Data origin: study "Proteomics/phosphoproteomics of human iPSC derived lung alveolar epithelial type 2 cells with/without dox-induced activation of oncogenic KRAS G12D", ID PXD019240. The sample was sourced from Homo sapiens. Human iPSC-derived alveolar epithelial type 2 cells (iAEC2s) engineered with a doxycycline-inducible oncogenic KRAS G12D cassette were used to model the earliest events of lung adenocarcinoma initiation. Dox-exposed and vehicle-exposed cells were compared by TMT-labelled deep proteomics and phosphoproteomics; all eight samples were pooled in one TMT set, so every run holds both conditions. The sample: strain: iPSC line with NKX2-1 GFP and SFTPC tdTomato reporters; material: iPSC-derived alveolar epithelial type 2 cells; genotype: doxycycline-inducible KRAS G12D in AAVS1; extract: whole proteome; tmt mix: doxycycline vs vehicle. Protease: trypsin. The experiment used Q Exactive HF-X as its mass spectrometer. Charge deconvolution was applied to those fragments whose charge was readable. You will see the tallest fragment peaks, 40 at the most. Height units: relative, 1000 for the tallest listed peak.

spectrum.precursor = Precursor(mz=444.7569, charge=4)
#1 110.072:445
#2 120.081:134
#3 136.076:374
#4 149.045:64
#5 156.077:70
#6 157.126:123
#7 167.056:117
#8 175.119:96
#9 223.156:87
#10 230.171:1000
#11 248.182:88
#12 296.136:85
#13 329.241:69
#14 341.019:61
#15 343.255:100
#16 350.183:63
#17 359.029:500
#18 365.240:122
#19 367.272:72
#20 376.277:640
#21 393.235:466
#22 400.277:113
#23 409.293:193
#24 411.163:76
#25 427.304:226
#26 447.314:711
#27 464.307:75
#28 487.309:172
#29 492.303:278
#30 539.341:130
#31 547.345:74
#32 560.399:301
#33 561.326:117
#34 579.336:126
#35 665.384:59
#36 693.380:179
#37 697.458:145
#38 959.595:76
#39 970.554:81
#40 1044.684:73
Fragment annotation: 376.277 = y1 +K(tmt), 447.314 = y2 +A, 560.399 = y3 +I, 697.458 = y4 +H, 970.554 = y7 +DGT, 393.235 = b1 +(tmt)-Y, 492.303 = b2 +V, 579.336 = b3 +S, 693.380 = b4 +N, 561.326 = b3-H2O, 365.240 = a1, 464.307 = a2, 665.384 = a4, 296.136 = int. GTH, 411.163 = int. DGTH, 110.072 = H immonium, 136.076 = Y immonium, 230.171 = intact tag
Leading candidate: (tmt)-YVSNIDGTHIAK(tmt)
Assignment confidence: near certain, 99%
Alternatives: none
Error: +0.1 ppm | Matched intensity: 66% | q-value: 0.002 | Protein: Glucose-6-phosphate isomerase (GPI, P06744) | Species: Homo sapiens | Precursor neutral mass: 1774.998 Da | Specificity: one end was not made by the enzyme